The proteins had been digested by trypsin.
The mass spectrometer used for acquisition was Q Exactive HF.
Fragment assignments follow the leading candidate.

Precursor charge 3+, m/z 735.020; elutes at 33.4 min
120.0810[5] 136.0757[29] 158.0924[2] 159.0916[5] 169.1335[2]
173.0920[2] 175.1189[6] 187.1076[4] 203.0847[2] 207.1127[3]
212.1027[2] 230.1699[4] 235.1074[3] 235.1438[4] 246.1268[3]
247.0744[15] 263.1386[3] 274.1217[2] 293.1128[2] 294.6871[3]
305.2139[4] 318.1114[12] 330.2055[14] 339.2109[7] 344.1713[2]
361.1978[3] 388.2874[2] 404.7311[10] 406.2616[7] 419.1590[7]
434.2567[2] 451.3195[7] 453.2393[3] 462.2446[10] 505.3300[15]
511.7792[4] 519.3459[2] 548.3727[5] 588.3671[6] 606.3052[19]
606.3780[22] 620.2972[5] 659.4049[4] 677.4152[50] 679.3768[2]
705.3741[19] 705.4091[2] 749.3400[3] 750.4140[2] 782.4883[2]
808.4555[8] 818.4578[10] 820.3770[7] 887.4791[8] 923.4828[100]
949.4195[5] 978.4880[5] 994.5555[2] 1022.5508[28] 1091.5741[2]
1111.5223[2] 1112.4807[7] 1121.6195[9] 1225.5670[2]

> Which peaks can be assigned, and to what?
175.1189 y(1), 361.1978 y(2), 620.2972 y(4), 749.3400 y(5), 820.3770 y(6), 949.4195 y(7), 1112.4807 y(8), 1225.5670 y(9), 434.2567 b(1), 606.3052 b(3), 705.3741 b(4), 818.4578 b(5), 978.4880 b(6), 1091.5741 b(7), 158.0924 y(1)-NH3, 344.1713 y(2)-NH3, 406.2616 a(1), 136.0757 imm. Y, 159.0916 imm. W, 305.2139 intact tag

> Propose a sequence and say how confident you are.
[+304.2071]-EGDVLC[+57.0215]IYEAEMQWR [secure]

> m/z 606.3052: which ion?
The peak at m/z 606.3052 is b(3): the first 3 residues (EGD), charge 1+.

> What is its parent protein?
NADH dehydrogenase [ubiquinone] 1 beta subcomplex subunit 10 (Ndufb10, Q9DCS9), residues 79 to 93.

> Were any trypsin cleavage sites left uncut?
None were missed.